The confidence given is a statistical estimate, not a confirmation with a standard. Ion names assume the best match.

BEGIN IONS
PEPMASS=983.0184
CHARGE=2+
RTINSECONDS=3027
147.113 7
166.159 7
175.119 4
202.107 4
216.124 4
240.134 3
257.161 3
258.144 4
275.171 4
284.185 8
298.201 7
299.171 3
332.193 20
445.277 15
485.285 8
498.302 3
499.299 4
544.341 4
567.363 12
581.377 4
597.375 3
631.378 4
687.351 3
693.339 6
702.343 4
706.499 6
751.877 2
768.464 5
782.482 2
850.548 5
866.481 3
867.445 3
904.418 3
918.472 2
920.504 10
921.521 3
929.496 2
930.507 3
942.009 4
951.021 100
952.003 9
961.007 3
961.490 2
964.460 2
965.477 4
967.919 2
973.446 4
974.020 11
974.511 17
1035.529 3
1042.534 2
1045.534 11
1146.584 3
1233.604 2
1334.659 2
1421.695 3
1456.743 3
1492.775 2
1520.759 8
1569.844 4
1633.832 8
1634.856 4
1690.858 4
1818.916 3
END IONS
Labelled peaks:
y1	147.113
y2	275.171
y3	332.193
y4	445.277
y5	544.341
y6	631.378
y9	920.504
y10	1035.529
b4	498.302
b5	597.375
b8	930.507
b9	1045.534
b10	1146.584
b11	1233.604
b12	1334.659
b13	1421.695
b14	1520.759
b15	1633.832
b16	1690.858
b17	1818.916
y2-H2O	257.161
y2-NH3	258.144
b13-H2O^2	702.343
b14-H2O^2	751.877
b15-CH4SO	1569.844
a14	1492.775
parent-CH4SO^2	951.021
parent-H2O^2	974.020
parent-NH3^2	974.511
int. LGQ	299.171
Candidates, best first:
1. ILRDVSM[+15.9949]VDTSTSVLGQK, 99%
Elemental formula: C82H145N23O30S | Precursor error: -1.3 ppm | Share of listed intensity explained: 64% | Bond coverage: 12 of 17 | Protein match: Glycolate Oxidase (GOX, D8LDI6) | Taxon: Ectocarpus siliculosus | Measured neutral mass: 1964.022 Da

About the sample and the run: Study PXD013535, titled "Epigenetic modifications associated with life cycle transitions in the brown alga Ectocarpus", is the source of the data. Origin (species): Ectocarpus siliculosus. Experimental condition: strain: Ec32; material: histones from isolated nuclei; extract: acid-extracted histones, SDS-PAGE gel band, protease digest. The proteins were cleaved with trypsin. Tandem mass spectra were obtained on Q Exactive HF-X by means of HCD fragmentation.